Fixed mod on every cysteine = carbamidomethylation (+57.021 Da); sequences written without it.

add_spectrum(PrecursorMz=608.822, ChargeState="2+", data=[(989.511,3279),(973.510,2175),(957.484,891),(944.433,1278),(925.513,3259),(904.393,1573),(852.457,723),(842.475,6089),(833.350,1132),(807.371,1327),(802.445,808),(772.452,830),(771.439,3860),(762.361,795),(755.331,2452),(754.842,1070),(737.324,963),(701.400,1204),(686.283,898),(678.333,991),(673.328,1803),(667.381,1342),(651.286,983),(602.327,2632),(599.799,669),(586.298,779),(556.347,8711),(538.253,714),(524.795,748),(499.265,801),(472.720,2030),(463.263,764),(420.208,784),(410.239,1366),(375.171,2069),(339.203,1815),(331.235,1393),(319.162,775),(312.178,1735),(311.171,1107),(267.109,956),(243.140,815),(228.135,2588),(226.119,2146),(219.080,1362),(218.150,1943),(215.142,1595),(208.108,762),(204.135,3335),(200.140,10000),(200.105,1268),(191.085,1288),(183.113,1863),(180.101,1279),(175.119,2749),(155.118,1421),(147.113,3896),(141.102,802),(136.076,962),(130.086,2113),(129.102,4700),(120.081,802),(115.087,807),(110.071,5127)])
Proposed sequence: NLM[Oxidation]ASQPQLAK
ID confidence: 99%
Modifications: oxidation on M3; Chemical formula: C51H89N15O17S; Backbone bonds with an ion: 7 of 10; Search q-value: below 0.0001; Protein match: Plakophilin-1 (PKP1, Q13835); Position in protein: 667-677; Organism: Homo sapiens
Annotated peaks: 147.113 y1+, 218.150 y2+, 331.235 y3+, 556.347 y5+, 771.439 y7+, 842.475 y8+, 989.511 y9+, 228.135 b2+, 375.171 b3+, 129.102 y1-H2O+, 130.086 y1-NH3+, 667.381 y6-NH3+, 925.513 y9-CH4SO+, 311.171 b3-CH4SO+, 200.140 a2+, 339.203 int. PQL, 410.239 int. PQLA

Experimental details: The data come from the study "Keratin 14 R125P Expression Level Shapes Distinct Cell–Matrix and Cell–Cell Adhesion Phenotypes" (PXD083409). This sample is of Homo sapiens origin. Cells grown 72 h, crosslinked with DTBP, lysed in RIPA, cell bodies washed off, adhesion complexes scraped, acetone-precipitated, in-gel trypsin digested; nanoLC-MS/MS (UltiMate 3000, Q Exactive HF, 60 min gradient), Mascot/Scaffold spectral counting. Experimental condition: material: integrin adhesion complexes from keratinocytes; time: 72 h culture; extract: DTBP-crosslinked integrin adhesion complex isolation, in-gel trypsin digestion. Protease: trypsin. MS used: Q Exactive HF.